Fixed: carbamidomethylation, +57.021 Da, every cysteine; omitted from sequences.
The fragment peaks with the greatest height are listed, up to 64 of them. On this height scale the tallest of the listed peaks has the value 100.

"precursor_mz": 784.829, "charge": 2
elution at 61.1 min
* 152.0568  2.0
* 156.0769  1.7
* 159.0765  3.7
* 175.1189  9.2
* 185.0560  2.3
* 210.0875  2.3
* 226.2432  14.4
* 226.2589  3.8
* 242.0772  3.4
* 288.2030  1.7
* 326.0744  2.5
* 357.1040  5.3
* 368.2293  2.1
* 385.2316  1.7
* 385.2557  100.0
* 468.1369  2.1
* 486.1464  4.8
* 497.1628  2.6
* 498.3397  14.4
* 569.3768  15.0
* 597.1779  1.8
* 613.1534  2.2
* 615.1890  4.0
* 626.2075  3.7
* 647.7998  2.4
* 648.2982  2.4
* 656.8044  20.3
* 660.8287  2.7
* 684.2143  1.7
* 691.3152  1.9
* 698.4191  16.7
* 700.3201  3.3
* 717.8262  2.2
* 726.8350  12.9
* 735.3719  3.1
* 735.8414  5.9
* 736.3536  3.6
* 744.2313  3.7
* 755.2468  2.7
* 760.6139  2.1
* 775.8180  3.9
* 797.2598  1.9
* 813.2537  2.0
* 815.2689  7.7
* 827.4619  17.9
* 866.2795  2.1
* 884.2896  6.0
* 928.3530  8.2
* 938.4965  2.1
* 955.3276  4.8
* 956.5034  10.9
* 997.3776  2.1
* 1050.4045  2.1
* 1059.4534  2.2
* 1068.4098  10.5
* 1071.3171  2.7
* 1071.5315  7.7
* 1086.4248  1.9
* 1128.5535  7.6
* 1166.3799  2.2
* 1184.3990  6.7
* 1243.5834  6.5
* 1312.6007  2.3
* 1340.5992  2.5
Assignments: y1 175.12, y2 288.20, y3 385.26, y4 498.34, y5 569.38, y6 698.42, y7 827.46, y8 956.50, y9 1071.53, y10 1128.55, y11 1243.58, b2 159.08, b3 326.07, b6 613.15, b10 1071.32, b11 1184.40, y3-NH3 368.23, y8-H2O 938.50, y12-H3PO4 1312.60, y12-H3PO4²⁺ 656.80, y13-H3PO4²⁺ 700.32, b11-H3PO4 1086.42, b11-H2O 1166.38, parent-H3PO4²⁺ 735.84, parent-H2O²⁺ 775.82
Best hit: ASS[+79.9663]DGDEEEAIPLR
Assignment confidence: 98%
Could also be: none in contention
Chemical formula: C60H98N17O30P
Theoretical neutral mass: 1567.6403 Da
Matched intensity: 64%
Bond coverage: 12 of 13
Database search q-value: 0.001
Residues the ladder does not order: A1-S2

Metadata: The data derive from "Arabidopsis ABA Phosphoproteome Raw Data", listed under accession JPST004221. The sample comes from Arabidopsis thaliana. Recorded for this sample: strain: Col-0; genotype: wild type; material: root; treatment: abscisic acid (ABA); dose: 50 µM; time: 0 min; extract: phosphopeptide enrichment (HAMMOC). The proteins had been digested by trypsin. Run on Q Exactive, fragmented with HCD.